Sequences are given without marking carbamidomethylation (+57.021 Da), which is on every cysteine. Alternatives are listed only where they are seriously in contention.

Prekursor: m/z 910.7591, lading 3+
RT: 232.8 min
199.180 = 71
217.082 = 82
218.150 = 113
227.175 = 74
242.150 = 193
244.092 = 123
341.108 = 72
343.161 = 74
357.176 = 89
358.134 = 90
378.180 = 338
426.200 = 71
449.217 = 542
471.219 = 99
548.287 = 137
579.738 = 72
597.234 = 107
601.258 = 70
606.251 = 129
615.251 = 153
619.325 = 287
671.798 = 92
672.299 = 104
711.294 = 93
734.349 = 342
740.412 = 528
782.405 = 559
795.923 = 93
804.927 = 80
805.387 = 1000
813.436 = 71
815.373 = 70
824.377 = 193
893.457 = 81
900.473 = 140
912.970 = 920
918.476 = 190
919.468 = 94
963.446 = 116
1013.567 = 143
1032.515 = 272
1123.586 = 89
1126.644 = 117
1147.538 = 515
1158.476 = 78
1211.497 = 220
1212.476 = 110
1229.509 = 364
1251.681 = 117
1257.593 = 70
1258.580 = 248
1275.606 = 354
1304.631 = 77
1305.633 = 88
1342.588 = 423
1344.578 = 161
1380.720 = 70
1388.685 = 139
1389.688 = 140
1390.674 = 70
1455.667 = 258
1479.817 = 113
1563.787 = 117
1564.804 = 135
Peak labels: 199.180 [internal-LL-CO]; 218.150 [y2]; 227.175 [internal-LL]; 242.150 [internal-LQ]; 244.092 [internal-QD]; 343.161 [b4]; 357.176 [internal-LQD]; 358.134 [internal-QDN]; 378.180 [y3]; 449.217 [y4]; 471.219 [internal-LQDN]; 548.287 [y5]; 579.738 [b11++]; 606.251 [b12-H2O++]; 615.251 [b12++]; 619.325 [y6]; 671.798 [b13++]; 672.299 [b13++ 13C]; 711.294 [b7]; 734.349 [y7]; 805.387 [y8]; 824.377 [b8]; 900.473 [y9-H2O]; 918.476 [y9]; 963.446 [b18++]; 1032.515 [y10]; 1147.538 [y11]; 1158.476 [b11]; 1211.497 [b12-H2O]; 1212.476 [b12-NH3]; 1229.509 [b12]; 1257.593 [y12-H2O]; 1258.580 [y12-NH3]; 1275.606 [y12]; 1342.588 [b13]; 1388.685 [y13]; 1389.688 [y13 13C]; 1455.667 [b14]
Peptide: GAVN[Deamidated]ACHLSCSALLQDNIADAVACAK
Estimated probability: 0.99
Modified residues: deamidation on N4
Formula: C111H184N34O40S3
Theoretical neutral mass: 2729.2571 Da
Precursor mass error: -0.6 ppm
Bond coverage: 17 of 25
From protein: Lysozyme C (LYZ, P61626)
Location: 90-115

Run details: The sample analysed here came from Homo sapiens. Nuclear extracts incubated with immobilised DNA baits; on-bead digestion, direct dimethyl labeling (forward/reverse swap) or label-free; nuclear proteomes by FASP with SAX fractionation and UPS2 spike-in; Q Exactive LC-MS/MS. Fragmentation method: HCD.